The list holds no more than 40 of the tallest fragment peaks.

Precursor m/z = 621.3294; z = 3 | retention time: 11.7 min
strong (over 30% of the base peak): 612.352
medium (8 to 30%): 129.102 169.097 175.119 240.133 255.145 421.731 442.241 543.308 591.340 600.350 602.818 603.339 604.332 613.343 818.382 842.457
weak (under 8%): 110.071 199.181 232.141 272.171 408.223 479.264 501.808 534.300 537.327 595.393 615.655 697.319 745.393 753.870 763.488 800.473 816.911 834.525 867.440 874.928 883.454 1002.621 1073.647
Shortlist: {"KTAEEVPQHPPVKMDR": 0.90}
Chemical formula: C80H132N24O25S | Monoisotopic mass: 1860.9516 Da | Precursor error: +7.9 ppm | Matched intensity: 18% | Bonds covered: 6 of 15 | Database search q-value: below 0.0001 | Protein's organism: Akkermansia muciniphila
Fragment annotation:
175.119	y1
842.457	y7
421.731	y7^2
602.818	y10^2
816.911	y14^2
867.440	y15^2
883.454	b8
615.655	p-17^3
110.071	immonium H

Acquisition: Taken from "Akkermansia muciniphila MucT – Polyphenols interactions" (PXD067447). Taxon: Akkermansia muciniphila ATCC BAA-835. Experimental condition: strain: MucT (ATCC BAA-835); material: cells; medium: basal medium; treatment: vehicle control; time: 21 h. Digested with trypsin. Note that the data were acquired on Orbitrap Exploris 480 with HCD fragmentation.